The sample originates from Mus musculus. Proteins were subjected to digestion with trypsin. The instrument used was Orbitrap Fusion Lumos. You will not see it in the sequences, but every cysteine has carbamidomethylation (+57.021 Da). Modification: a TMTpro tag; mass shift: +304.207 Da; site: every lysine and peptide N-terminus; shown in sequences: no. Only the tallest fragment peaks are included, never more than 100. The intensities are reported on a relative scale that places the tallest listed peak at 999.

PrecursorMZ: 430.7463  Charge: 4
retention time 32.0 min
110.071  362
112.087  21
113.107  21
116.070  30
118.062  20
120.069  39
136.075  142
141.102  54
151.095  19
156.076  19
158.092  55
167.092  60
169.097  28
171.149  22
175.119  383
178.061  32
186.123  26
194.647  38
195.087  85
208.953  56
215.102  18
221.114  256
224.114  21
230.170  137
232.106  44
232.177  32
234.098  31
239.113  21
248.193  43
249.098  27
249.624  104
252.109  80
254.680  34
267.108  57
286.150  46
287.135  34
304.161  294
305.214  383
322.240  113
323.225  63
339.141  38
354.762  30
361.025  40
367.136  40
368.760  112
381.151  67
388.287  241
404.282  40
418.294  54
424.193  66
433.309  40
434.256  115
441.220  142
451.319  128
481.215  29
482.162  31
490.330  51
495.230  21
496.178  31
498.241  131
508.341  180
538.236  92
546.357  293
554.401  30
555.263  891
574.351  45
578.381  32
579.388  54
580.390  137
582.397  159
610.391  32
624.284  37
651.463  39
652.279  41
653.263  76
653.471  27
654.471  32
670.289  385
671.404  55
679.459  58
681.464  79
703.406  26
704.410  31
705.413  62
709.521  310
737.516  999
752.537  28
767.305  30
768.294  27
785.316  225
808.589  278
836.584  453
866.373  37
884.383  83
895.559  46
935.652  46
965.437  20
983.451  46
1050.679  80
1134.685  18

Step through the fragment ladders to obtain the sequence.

Given a precursor m/z of 430.7463 and a charge of 4+, the neutral mass equals 1718.956 Da.

The y-ion series, read from the C-terminus, with a start of 19.018 (water plus a proton):
y1 175.119: +156.101 = R
y2 304.161: +129.042 = E
y3 441.220: +137.059 = H
y4 498.241: +57.021 = G
y5 555.263: +57.022 = G
y6 670.289: +115.026 = maybe D
y7 785.316: +115.027 = D
y8 884.383: +99.067 = V
y9 983.451: +99.068 = V
Gap from the last y ion to MH+: 736.51 = K(+304.21) with the terminal +304.21

b series, N-terminal residue first, counted from a proton (1.007):
b1 737.516: +736.509 = K(+304.21) with the terminal +304.21
b2 836.584: +99.068 = V
b3 935.652: +99.068 = V
b4 1050.679: +115.027 = D

Putting the steps together: KVVD[115.026]GGHER. This is not a full sequence.

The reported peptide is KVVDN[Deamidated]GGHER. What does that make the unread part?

The gap of 115.026 is N[Deamidated], calculated 115.027.
Peptide mass: 1718.956 Da (calculated).

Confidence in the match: 99%
Peak annotations:
imm(H): 110.071
imm(R-NH3): 112.087
y1-NH3: 158.092
internal GH-CO: 167.092
y1: 175.119
internal GH: 195.087
internal VD: 215.102
y3^2+: 221.114
internal HE-CO: 239.113
internal HE-H2O: 249.098
y4^2+: 249.624
internal GGH: 252.109
internal HE: 267.108
y2-H2O: 286.150
y2-NH3: 287.135
y2: 304.161
whole tag: 305.214
internal N[Deamidated]GGH: 367.136
internal GGHE: 381.151
y3-NH3: 424.193
y3: 441.220
y4-NH3: 481.215
y4: 498.241
y5-NH3: 538.236
y5: 555.263
b5-H2O^2+: 574.351
y6-H2O: 652.279
y6-NH3: 653.263
y6: 670.289
a1: 709.521
b1: 737.516
y7-H2O: 767.305
y7-NH3: 768.294
y7: 785.316
a2: 808.589
b2: 836.584
y8-H2O: 866.373
y8: 884.383
b3: 935.652
y9-H2O: 965.437
y9: 983.451
b4: 1050.679